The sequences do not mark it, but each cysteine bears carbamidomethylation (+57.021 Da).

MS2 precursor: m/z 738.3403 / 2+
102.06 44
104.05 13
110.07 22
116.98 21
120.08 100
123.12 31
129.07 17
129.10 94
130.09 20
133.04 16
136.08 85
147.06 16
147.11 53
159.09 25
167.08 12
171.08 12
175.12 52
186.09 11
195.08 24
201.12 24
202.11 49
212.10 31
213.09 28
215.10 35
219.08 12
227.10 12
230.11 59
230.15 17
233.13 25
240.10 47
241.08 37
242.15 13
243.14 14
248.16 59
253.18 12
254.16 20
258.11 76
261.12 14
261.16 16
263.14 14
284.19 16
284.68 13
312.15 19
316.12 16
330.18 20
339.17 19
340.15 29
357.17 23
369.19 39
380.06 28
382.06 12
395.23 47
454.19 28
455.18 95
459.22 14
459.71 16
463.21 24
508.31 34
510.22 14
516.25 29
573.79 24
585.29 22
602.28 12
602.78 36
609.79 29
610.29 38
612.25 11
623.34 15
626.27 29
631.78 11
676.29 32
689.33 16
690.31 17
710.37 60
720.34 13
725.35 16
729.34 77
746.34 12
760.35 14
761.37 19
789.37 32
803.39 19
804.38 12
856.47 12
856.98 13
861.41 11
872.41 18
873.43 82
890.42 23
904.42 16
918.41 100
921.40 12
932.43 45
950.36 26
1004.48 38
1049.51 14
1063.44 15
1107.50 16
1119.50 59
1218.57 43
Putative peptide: QEVDMYSDLFTK, probability 99%
Monoisotopic mass: 1474.6650 Da | Bonds covered: 10 of 11 | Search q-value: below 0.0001 | Protein: Mitochondrial import inner membrane translocase subunit (Tim10, D8LMX7) | Protein positions: 23-34
What each peak is: 147.11 y(1); 248.16 y(2); 395.23 y(3); 508.31 y(4); 623.34 y(5); 710.37 y(6); 873.43 y(7); 1004.48 y(8); 1119.50 y(9); 1218.57 y(10); 609.79 y(10)²⁺; 258.11 b(2); 357.17 b(3); 129.10 y(1)-H2O; 130.09 y(1)-NH3; 230.15 y(2)-H2O; 240.10 b(2)-H2O; 241.08 b(2)-NH3; 339.17 b(3)-H2O; 340.15 b(3)-NH3; 454.19 b(4)-H2O; 455.18 b(4)-NH3; 950.36 b(8)-H2O; 1063.44 b(9)-H2O; 230.11 a(2); 729.34 prec-H2O²⁺; 215.10 int. VD; 261.16 int. LF; 102.06 immonium E; 104.05 immonium M; 120.08 immonium F; 136.08 immonium Y; 610.29 y(10)²⁺+i

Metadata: The sample was taken from Ectocarpus siliculosus. Experimental condition: strain: Ec32; material: histones from isolated nuclei; extract: acid-extracted histones, SDS-PAGE gel band, protease digest. Proteolytic enzyme: trypsin. The spectra come from Q Exactive HF-X, and fragmentation was by HCD.